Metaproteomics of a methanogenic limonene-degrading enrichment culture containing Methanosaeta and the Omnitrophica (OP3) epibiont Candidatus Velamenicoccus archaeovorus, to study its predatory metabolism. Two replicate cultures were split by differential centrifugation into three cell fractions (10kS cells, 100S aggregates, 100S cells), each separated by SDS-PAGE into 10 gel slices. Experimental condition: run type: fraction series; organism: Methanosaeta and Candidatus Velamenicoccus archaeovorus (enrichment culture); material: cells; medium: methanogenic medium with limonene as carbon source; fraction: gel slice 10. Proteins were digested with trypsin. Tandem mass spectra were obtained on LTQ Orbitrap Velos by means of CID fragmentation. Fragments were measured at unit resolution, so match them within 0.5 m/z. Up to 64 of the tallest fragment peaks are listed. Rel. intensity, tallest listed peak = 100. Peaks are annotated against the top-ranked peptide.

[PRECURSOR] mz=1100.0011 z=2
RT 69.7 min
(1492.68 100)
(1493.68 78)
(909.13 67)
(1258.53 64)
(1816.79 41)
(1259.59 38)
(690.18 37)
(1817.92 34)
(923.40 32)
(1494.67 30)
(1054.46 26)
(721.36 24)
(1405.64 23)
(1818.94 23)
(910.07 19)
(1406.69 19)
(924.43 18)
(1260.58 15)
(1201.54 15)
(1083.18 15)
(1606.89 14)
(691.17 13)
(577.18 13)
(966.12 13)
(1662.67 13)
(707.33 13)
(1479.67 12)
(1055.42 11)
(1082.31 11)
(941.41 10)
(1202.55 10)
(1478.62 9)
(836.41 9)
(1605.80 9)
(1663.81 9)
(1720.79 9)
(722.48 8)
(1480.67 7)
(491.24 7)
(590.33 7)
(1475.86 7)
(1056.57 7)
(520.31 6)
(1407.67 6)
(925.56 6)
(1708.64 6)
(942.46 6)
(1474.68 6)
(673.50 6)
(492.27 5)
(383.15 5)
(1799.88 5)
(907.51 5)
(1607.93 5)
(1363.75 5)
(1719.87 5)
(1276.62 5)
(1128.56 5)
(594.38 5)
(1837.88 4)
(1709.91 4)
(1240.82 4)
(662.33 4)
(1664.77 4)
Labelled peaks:
| m/z | ion |
|---|---|
| 383.15 | b4 |
| 491.24 | y4 |
| 520.31 | b6-NH3 |
| 577.18 | b7-NH3 |
| 590.33 | y5 |
| 594.38 | b7 |
| 707.33 | b8 |
| 721.36 | y6 |
| 722.48 | y6 M+1 |
| 836.41 | y7 |
| 909.13 | y17^2+ |
| 923.40 | y8 |
| 941.41 | b10 |
| 942.46 | b10 M+1 |
| 966.12 | y18^2+ |
| 1054.46 | y9 |
| 1055.42 | y9 M+1 |
| 1128.56 | b12-NH3 |
| 1201.54 | y10 |
| 1202.55 | y10 M+1 |
| 1258.53 | y11 |
| 1259.59 | y11 M+1 |
| 1276.62 | b13 |
| 1363.75 | b14 |
| 1405.64 | y12 |
| 1406.69 | y12 M+1 |
| 1474.68 | y13-H2O |
| 1478.62 | b15 |
| 1492.68 | y13 |
| 1493.68 | y13 M+1 |
| 1605.80 | y14 |
| 1662.67 | y15 |
| 1663.81 | y15 M+1 |
| 1708.64 | b17 |
| 1719.87 | y16 |
| 1799.88 | y17-NH3 |
| 1816.79 | y17 |
| 1817.92 | y17 M+1 |
Best match: GPNNPGGISFGFMSDMVQTSR, probability 95%
Modified residues: none | Formula: C93H143N27O31S2 | Calculated mass: 2197.9885 Da | Matched intensity: 72% | Backbone bonds with an ion: 15 of 20 | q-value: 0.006